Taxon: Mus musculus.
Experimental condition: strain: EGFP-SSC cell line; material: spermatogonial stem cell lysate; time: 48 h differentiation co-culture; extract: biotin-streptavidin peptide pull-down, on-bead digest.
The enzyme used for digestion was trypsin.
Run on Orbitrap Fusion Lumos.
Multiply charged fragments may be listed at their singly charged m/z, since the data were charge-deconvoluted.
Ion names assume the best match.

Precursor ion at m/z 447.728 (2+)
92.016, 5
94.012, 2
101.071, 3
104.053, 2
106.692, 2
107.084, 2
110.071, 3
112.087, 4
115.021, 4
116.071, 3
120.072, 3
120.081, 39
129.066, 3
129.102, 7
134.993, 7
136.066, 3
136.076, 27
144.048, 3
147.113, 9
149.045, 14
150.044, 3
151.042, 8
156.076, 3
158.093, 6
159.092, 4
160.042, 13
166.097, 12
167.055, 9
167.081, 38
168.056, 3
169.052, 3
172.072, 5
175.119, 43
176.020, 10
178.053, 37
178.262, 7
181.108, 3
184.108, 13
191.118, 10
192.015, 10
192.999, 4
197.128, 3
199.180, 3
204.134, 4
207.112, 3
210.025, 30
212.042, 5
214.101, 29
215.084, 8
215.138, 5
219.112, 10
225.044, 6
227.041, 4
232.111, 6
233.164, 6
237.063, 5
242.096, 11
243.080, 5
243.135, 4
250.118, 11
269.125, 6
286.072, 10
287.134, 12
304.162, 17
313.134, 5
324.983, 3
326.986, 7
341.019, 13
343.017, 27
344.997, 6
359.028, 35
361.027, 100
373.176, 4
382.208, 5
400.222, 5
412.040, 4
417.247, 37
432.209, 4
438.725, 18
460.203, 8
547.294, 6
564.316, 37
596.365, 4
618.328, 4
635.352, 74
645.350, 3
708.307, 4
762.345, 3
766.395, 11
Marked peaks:
635.352,y5
175.119,y1
120.081,immonium F
417.247,y3
564.316,y4
438.725,prec-H2O²⁺
304.162,y2
287.134,y2-NH3
766.395,y6
242.096,b2-H2O
460.203,b4-H2O
232.111,a2
547.294,y4-NH3
158.093,y1-NH3
243.080,b2-NH3
400.222,y3-NH3
313.134,b3-H2O
112.087,immonium R-NH3
618.328,y5-NH3
101.071,a1
104.053,immonium M
Top candidate: QMAFLER
Assignment confidence: almost certain
Other candidates: nothing close
Mods: none
Calculated mass: 893.4429 Da
Intensity explained: 35%
Backbone bonds with an ion: 6 of 6
From protein: Gene model 773, (NCBI) (Gm773, Q3TML4)
Neutral mass: 893.441 Da
Residues whose order the peaks leave open: none